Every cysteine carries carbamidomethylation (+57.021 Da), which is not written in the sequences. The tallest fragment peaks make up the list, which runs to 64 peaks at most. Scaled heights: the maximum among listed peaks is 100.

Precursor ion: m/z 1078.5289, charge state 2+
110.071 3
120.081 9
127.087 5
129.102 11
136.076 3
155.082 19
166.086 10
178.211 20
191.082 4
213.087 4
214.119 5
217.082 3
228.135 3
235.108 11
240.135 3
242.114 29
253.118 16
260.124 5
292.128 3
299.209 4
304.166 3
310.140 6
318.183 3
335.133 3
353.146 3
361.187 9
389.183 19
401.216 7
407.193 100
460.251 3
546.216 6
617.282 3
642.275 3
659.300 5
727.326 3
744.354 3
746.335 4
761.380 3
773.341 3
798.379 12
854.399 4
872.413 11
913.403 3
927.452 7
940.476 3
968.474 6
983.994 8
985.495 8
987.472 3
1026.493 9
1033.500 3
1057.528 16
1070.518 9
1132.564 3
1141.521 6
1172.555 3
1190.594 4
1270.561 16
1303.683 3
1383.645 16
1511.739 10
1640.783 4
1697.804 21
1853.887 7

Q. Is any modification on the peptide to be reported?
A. Yes. Reportable: acetylation on the N-terminus.

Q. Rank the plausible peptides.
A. [+42.0106]-FIGVGEKIEDLDSFYPER
Match confidence: confident

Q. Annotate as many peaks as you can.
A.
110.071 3 unassigned
120.081 9 imm. F
127.087 5 unassigned
129.102 11 unassigned
136.076 3 imm. Y
155.082 19 unassigned
166.086 10 unassigned
178.211 20 unassigned
191.082 4 unassigned
213.087 4 unassigned
214.119 5 int. GVG
217.082 3 unassigned
228.135 3 unassigned
235.108 11 unassigned
240.135 3 unassigned
242.114 29 unassigned
253.118 16 unassigned
260.124 5 unassigned
292.128 3 unassigned
299.209 4 unassigned
304.166 3 y2
310.140 6 unassigned
318.183 3 unassigned
335.133 3 unassigned
353.146 3 unassigned
361.187 9 unassigned
389.183 19 unassigned
401.216 7 y3
407.193 100 unassigned
460.251 3 unassigned
546.216 6 unassigned
617.282 3 unassigned
642.275 3 unassigned
659.300 5 unassigned
727.326 3 unassigned
744.354 3 unassigned
746.335 4 unassigned
761.380 3 unassigned
773.341 3 unassigned
798.379 12 y6
854.399 4 unassigned
872.413 11 unassigned
913.403 3 y7
927.452 7 y16^2+
940.476 3 unassigned
968.474 6 unassigned
983.994 8 y17^2+
985.495 8 unassigned
987.472 3 unassigned
1026.493 9 y8
1033.500 3 unassigned
1057.528 16 unassigned
1070.518 9 unassigned
1132.564 3 unassigned
1141.521 6 y9
1172.555 3 unassigned
1190.594 4 unassigned
1270.561 16 y10
1303.683 3 unassigned
1383.645 16 y11
1511.739 10 y12
1640.783 4 y13
1697.804 21 y14
1853.887 7 y16

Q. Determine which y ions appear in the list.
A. y2, y3, y6, y7, y8, y9, y10, y11, y12, y13, y14, y16 and y17.